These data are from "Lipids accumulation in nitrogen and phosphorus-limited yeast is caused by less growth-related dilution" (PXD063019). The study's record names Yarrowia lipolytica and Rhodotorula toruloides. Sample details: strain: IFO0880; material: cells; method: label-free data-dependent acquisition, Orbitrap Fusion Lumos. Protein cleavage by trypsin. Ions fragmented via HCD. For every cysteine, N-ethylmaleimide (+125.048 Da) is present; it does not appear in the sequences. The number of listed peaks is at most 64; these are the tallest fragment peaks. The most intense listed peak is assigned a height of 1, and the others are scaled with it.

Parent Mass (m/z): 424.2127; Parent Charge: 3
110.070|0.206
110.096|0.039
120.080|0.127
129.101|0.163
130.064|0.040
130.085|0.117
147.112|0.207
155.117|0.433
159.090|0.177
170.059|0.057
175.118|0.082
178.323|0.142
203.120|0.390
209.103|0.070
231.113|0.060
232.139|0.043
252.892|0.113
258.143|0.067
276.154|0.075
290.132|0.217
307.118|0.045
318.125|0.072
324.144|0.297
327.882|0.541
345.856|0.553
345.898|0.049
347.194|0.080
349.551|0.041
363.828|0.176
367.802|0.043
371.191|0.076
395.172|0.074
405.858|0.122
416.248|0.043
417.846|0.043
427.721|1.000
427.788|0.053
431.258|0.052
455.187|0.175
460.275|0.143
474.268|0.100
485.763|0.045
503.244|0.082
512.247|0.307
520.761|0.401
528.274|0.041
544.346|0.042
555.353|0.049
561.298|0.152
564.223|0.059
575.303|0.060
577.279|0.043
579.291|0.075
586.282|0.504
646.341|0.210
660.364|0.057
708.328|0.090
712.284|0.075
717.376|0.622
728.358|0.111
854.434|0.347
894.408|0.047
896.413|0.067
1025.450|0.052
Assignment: VMWHAADLAEK (prob. 0.99)
PTMs: none
Matched intensity: 60%
Bond coverage: 10 of 10
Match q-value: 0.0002
Measured neutral mass: 1269.616 Da
What each peak is:
110.07	H immonium
129.10	y1-18
130.09	y1-17
147.11	y1
159.09	W immonium
203.12	a2
209.10	int(HA)
231.11	b2
258.14	y2-18
276.15	y2
290.13	int(MW-28)
318.13	int(MW)
324.14	int(WH)
347.19	y3
371.19	int(AADL)
427.72	y8(2+)
455.19	int(MWH)
460.28	y4
512.25	y9-17(2+)
520.76	y9(2+)
575.30	y5
577.28	y10-18(2+)
586.28	y10(2+)
646.34	y6
717.38	y7
854.43	y8
Probably mixed in: ERLEAELAAAAK (3+, m/z 424.57): y5 431.26, b4 528.27, y6 544.35, b6 728.36